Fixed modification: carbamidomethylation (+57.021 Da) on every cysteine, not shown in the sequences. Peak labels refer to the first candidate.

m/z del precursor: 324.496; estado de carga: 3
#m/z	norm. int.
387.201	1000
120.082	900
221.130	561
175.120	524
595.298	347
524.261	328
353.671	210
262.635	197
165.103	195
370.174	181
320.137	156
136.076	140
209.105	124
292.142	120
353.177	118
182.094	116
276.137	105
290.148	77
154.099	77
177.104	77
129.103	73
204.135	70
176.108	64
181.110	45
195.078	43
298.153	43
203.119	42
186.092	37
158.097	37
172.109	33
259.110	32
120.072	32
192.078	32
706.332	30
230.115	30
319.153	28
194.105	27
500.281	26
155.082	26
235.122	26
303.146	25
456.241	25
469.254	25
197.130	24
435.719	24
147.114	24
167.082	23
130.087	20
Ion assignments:
175.120	y1
290.148	y2
387.201	y3
194.105	y3++
524.261	y4
262.635	y4++
595.298	y5
298.153	y5++
435.719	y7++
370.174	y3-NH3
706.332	y6-NH3
353.177	y6-H2O++
353.671	y6-NH3++
221.130	a2
181.110	int(AH-CO)
209.105	int(AH)
235.122	int(HP)
276.137	int(FQ)
120.082	F immonium
Sequences that fit:
1. TFQAHPDR (prob. 0.99)
Modifications: none; Calculated monoisotopic mass: 970.4621 Da; Matched intensity: 75%; Bonds covered: 6 of 7; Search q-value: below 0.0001

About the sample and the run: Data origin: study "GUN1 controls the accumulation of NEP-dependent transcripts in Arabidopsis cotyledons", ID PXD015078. The sample material stems from Arabidopsis thaliana. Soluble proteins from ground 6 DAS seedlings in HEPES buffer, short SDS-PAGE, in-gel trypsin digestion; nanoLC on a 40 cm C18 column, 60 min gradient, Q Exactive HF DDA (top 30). Recorded for this sample: strain: Col-0; genotype: wild type; material: seedlings (cotyledons); treatment: lincomycin; time: 6 days after sowing; extract: soluble protein fraction. The protease here was trypsin.